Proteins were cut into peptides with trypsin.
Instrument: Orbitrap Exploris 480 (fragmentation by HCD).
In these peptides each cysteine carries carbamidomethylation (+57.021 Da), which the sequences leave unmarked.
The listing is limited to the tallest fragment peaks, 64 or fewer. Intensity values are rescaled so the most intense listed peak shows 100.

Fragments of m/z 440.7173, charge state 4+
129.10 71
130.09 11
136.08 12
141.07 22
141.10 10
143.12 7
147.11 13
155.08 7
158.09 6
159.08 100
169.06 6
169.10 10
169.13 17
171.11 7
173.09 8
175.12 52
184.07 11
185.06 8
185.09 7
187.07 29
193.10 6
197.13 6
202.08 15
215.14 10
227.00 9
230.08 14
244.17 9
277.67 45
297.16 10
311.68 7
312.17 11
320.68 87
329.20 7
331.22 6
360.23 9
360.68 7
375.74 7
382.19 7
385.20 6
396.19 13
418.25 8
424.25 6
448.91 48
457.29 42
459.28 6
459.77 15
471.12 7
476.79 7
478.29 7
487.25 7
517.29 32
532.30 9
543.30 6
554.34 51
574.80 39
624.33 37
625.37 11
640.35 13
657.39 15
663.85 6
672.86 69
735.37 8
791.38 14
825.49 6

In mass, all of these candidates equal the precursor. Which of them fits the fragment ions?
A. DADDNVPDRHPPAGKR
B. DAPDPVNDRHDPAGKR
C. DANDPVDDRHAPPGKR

It's C: DANDPVDDRHAPPGKR. Compare the matched b and y ions: 5 for A, 3 for B and 13 for C.

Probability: 0.99
Fragment assignments:
175.12 y1 +R
360.23 y3 +GK
457.29 y4 +P
554.34 y5 +P
277.67 y5^2
459.77 y8^2 +RHA
517.29 y9^2 +D
574.80 y10^2 +D
624.33 y11^2 +V
672.86 y12^2 +P
448.91 y12^3
487.25 y13^3 +D
187.07 b2 +DA
158.09 y1-NH3
663.85 y12-H2O^2
169.06 b2-H2O
159.08 a2
141.10 internal-AP-CO
155.08 internal-PG
169.10 internal-AP
169.13 internal-PV-CO
197.13 internal-PV
202.08 internal-ND-CO
230.08 internal-ND